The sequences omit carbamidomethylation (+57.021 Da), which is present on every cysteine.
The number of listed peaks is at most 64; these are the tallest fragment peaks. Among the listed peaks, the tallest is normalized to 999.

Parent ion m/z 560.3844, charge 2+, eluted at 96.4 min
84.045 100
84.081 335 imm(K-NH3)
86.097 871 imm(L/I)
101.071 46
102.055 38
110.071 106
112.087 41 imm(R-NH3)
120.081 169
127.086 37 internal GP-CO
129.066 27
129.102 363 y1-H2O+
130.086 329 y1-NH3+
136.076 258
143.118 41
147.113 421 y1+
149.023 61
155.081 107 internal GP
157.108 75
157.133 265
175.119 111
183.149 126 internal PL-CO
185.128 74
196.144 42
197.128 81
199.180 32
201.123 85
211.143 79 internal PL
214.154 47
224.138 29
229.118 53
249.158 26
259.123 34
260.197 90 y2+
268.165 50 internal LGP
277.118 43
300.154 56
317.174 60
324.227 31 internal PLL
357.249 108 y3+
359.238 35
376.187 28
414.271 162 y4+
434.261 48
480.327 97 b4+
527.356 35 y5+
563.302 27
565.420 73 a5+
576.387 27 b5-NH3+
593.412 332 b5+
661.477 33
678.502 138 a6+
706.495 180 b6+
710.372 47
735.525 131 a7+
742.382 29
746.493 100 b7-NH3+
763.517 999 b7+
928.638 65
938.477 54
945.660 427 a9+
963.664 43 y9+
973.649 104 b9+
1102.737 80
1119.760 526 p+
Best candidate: RPLLLLGPLK, near certain
Elemental formula: C54H98N14O11
Theoretical neutral mass: 1118.7540 Da
Intensity explained: 73%
Bond coverage: 7 of 9
Observed mass: 1118.754 Da

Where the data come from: The sample comes from Schistosoma mansoni. Sample details: material: male head; time: adult, 45 days after mouse infection; sex: male. Cleaved with trypsin.